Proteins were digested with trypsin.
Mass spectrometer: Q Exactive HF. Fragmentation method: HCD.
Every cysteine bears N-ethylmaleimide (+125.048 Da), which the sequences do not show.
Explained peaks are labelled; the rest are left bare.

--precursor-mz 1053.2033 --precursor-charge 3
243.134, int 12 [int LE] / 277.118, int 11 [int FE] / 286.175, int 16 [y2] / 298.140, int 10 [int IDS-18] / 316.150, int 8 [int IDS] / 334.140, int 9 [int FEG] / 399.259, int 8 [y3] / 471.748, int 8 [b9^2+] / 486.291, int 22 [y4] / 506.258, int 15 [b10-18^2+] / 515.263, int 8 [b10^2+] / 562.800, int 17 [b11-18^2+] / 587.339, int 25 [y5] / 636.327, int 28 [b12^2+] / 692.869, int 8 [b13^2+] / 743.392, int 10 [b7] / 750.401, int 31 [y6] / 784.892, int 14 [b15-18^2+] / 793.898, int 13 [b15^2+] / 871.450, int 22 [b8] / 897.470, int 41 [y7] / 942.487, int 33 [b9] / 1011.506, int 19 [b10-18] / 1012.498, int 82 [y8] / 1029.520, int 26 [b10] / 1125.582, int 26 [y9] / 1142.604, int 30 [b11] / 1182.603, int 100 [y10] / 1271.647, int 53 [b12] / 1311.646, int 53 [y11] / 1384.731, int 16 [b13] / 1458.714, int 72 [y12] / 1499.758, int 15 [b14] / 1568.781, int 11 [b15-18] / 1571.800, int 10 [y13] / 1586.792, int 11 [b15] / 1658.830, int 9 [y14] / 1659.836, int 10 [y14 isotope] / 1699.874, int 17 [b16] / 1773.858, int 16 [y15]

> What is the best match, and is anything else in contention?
{"R(+10)TLSSSTQASLEIDSLFEGIDFYTSITR(+10)": "very strong"}

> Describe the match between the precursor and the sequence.
A theoretical m/z of 1053.1983 puts the error at +4.8 ppm.

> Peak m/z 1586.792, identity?
m/z 1586.792, ion b15, the first 15 residues (RTLSSSTQASLEIDS), charge 1+.

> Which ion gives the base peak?
m/z 1182.603 is y10: the last 10 residues (GIDFYTSITR), charge 1+.

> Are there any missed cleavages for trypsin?
None were missed.